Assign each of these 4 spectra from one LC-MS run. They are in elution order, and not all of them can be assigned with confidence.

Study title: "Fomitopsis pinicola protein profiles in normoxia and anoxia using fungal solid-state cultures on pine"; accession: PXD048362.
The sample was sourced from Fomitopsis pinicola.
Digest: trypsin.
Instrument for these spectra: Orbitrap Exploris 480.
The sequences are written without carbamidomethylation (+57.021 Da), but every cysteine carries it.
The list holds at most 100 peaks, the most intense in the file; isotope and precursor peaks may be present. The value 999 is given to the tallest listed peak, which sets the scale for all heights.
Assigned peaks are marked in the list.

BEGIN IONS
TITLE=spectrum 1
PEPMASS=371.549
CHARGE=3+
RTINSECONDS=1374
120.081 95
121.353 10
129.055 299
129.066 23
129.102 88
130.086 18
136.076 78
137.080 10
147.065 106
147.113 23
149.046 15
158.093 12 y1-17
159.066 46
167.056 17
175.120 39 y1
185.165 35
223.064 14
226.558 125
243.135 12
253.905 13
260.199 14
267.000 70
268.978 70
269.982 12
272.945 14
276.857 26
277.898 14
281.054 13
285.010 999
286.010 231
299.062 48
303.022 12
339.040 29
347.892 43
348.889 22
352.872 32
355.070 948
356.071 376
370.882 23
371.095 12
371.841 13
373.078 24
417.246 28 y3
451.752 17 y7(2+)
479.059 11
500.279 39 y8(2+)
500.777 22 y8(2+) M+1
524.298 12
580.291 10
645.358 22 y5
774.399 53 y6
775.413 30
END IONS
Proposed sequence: LPKEEVLER
How sure: good, 90%
Alternative assignments: none found
Protein: Pyruvate carboxylase (FOMPIDRAFT_1023509, S8FHS0) | Residues: 947-955

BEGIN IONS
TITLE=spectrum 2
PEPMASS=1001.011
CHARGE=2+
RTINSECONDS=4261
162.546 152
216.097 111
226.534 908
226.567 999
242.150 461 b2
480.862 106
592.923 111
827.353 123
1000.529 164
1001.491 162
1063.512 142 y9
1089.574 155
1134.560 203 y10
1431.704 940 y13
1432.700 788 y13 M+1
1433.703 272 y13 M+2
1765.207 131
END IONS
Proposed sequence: IQLSQPEAAESLTTDLER
How sure: tentative, 60%
Alternative assignments: none found

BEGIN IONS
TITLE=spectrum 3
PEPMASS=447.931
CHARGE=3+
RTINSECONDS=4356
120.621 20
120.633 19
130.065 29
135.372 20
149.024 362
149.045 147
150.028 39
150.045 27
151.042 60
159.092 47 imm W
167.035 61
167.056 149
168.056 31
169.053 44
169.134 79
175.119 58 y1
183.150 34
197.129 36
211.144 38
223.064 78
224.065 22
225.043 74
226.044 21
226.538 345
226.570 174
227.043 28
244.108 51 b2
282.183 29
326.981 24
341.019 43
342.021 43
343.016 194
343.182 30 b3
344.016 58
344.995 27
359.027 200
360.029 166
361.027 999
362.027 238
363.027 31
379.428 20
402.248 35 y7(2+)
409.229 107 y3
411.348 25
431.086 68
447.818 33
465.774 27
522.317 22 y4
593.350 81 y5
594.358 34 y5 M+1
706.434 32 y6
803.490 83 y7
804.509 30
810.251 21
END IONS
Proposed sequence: WGVPVPLALPHR
How sure: good, 90%
Alternative assignments: none found

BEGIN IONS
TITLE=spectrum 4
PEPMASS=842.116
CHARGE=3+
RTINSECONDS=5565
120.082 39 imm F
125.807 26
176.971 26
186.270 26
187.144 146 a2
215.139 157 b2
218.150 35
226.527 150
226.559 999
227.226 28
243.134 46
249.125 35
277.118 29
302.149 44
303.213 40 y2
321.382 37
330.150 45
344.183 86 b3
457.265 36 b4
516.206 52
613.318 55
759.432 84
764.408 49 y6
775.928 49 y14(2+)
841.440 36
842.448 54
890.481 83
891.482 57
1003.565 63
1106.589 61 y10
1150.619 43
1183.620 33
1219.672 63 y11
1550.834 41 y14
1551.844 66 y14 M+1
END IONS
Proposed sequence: TLELIDTTSPYALTGAIFAQDRK
How sure: good, 90%
Alternative assignments: none found
Protein: Multifunctional fusion protein (FOMPIDRAFT_1060130, S8E819) | Residues: 449-471